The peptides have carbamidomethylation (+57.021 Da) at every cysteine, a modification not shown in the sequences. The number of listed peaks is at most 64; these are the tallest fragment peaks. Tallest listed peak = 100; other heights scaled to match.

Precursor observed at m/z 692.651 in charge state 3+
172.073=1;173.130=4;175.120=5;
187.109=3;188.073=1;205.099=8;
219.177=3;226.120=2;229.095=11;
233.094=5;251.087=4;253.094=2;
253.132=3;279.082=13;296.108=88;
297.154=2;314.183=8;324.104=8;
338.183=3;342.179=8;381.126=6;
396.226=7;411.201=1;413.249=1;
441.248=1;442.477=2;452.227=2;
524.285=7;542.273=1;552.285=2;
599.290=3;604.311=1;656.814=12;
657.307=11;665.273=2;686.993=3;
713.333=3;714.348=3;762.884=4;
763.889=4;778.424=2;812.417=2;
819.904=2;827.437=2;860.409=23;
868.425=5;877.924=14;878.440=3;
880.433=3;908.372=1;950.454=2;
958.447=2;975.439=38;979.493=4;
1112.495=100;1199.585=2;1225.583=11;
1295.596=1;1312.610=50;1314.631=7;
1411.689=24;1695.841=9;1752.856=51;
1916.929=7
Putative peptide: CYGGNLVSIHDFNFNYR
Confidence in the match: 99%
PTMs: only the fixed ones
Monoisotopic mass: 2074.9319 Da
Intensity explained: 77%
Cleavages seen: 16 of 16
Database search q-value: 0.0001
Source protein: Proteoglycan 3 (PRG3, Q9Y2Y8)
Position in protein: 131-147
Organism: Homo sapiens
Observed mass: 2074.931 Da
Order taken from the database: none
Peak assignments:
175.120: y1
338.183: y2
452.227: y3
599.290: y4
713.333: y5
860.409: y6
975.439: y7
1112.495: y8
1225.583: y9
1312.610: y10
656.814: y10^2+
1411.689: y11
762.884: y12^2+
819.904: y13^2+
1695.841: y14
1752.856: y15
958.447: y16^2+
324.104: b2
381.126: b3
665.273: b6
1295.596: y10-17
868.425: y15-17^2+
296.108: a2
172.073: internal GN
187.109: internal VS
229.095: internal GGN
253.094: internal HD
342.179: internal GGNL

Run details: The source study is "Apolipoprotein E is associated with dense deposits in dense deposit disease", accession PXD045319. The sample comes from Homo sapiens. Sample conditions: material: laser-microdissected glomeruli (FFPE kidney biopsy); clinical group: dense deposit disease. The proteins underwent trypsin digestion.